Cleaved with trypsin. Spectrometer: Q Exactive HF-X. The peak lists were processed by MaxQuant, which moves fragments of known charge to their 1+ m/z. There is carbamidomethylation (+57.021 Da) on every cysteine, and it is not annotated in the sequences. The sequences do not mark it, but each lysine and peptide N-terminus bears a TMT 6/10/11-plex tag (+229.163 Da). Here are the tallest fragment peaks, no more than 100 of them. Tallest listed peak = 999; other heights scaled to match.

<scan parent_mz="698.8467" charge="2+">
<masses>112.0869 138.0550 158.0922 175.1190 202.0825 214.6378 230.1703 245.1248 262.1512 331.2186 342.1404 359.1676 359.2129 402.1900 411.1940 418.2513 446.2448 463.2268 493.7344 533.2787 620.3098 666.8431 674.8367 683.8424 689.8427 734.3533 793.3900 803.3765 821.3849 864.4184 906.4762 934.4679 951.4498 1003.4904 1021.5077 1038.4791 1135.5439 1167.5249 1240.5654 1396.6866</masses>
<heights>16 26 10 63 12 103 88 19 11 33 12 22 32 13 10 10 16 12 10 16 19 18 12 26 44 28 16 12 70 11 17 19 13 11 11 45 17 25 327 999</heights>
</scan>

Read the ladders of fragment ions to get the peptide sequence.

Neutral mass 1395.679 Da (precursor m/z 698.8467, 2+).

y-ion ladder, read starting at the C-terminus, from H2O plus a proton (19.018):
y1 175.1190: +156.1012 = R
y2 262.1512: +87.0322 = S
y4 463.2268: +201.0756 = possibly N + S (order not shown)
y? 864.4184: +401.1916 = a gap, left open
y? 951.4498: +87.0314 = S
y? 1038.4791: +87.0293 = S
MH+ exceeds the last y ion by 358.21, corresponding to E with the terminal +229.16

Here is the b series, read from the N-terminus and starting from a proton (1.007):
b1 359.2129: +358.2056 = E with the terminal +229.16
b2 446.2448: +87.0319 = S
b3 533.2787: +87.0339 = S
b4 620.3098: +87.0311 = S
b5 734.3533: +114.0435 = N
b6 821.3849: +87.0316 = S
b7 934.4679: +113.0830 = L/I
b8 1021.5077: +87.0398 = S
b9 1135.5439: +114.0362 = N
Last b ion to MH+ minus water: 243.13 = possibly R + S (order not shown)

The spectrum is assigned to ESSSNSLSNSR, calculated mass 1395.679 Da. The steps do not tell L from I, so the letters chosen there are not shown by the ladders.

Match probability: 99%
Marked peaks: 112.0869 [imm(R-NH3)], 158.0922 [y1-NH3], 175.1190 [y1], 230.1703 [intact tag], 245.1248 [y2-NH3], 262.1512 [y2], 331.2186 [a1], 359.1676 [y3-NH3], 359.2129 [b1], 418.2513 [a2], 446.2448 [b2], 463.2268 [y4], 533.2787 [b3], 620.3098 [b4], 689.8427 [p-H2O^2+], 734.3533 [b5], 793.3900 [a6], 803.3765 [b6-H2O], 821.3849 [b6], 864.4184 [y8], 906.4762 [a7], 934.4679 [b7], 951.4498 [y9], 1003.4904 [b8-H2O], 1021.5077 [b8], 1038.4791 [y10], 1135.5439 [b9], 1396.6866 [p]